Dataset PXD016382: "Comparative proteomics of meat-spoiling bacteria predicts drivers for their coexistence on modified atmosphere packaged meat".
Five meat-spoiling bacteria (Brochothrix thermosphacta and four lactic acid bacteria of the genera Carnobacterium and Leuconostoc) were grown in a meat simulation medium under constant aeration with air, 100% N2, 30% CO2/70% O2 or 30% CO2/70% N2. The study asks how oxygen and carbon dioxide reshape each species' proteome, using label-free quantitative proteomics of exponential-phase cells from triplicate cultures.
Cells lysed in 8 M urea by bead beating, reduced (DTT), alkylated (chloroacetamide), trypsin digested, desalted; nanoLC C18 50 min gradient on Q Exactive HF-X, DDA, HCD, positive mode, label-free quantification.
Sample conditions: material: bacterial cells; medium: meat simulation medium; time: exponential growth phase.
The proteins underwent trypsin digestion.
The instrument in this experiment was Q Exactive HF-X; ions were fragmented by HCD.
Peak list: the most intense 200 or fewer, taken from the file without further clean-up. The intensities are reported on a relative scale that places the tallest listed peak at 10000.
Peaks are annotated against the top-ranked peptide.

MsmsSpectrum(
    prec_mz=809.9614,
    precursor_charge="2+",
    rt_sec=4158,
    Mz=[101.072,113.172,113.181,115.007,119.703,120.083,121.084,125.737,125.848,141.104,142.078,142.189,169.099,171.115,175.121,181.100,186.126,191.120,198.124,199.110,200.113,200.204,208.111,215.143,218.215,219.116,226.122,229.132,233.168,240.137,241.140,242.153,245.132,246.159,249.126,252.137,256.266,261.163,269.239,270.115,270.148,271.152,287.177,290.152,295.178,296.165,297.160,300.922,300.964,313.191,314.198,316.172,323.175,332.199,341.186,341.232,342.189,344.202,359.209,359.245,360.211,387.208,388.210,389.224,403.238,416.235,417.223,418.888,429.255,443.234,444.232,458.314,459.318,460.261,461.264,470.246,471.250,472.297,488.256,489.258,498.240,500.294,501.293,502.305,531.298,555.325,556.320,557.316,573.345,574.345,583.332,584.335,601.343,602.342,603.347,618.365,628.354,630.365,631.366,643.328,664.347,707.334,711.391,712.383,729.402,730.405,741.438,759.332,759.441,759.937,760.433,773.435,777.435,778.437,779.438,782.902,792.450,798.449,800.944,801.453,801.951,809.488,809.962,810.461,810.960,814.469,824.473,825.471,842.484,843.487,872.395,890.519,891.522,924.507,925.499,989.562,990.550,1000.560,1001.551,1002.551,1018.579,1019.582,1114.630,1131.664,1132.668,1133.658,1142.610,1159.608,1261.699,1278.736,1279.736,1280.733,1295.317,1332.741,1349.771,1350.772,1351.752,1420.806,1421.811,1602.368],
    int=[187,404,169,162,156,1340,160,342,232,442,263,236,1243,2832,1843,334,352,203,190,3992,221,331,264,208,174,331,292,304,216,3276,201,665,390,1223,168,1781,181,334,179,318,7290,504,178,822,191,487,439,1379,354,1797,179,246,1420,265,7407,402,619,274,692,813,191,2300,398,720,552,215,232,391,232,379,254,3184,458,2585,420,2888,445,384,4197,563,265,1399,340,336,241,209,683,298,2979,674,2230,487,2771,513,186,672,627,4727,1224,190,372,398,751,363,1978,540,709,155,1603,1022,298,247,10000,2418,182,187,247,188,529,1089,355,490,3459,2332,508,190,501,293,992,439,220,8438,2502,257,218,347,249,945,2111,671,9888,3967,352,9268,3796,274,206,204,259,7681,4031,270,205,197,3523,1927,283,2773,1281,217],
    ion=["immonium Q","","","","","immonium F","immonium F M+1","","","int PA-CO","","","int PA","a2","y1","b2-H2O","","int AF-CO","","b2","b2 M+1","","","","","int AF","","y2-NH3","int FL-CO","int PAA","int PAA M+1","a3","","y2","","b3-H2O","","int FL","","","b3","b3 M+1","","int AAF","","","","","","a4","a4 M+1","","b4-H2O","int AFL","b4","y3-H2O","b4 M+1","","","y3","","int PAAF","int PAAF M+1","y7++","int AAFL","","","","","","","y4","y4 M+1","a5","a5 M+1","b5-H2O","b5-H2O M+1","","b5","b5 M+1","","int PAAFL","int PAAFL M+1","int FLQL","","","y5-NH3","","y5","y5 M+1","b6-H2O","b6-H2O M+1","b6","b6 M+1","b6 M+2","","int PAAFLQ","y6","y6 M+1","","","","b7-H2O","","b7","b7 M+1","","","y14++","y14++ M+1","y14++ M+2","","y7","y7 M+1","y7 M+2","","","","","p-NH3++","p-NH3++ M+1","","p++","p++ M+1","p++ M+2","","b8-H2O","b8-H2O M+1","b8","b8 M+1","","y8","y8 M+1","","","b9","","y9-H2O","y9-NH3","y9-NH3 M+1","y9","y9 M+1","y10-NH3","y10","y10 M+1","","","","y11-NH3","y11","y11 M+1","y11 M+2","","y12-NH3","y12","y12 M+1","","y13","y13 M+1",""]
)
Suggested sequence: TPAAFLQLFGDVLAR
Posterior probability: 0.99
Other contenders: none in contention
Chemical formula: C76H119N19O20
Monoisotopic mass: 1617.8879 Da
Mass error: +12.6 ppm
Intensity explained: 90%
Backbone bonds with an ion: 14 of 14
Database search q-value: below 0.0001
Precursor neutral mass: 1617.908 Da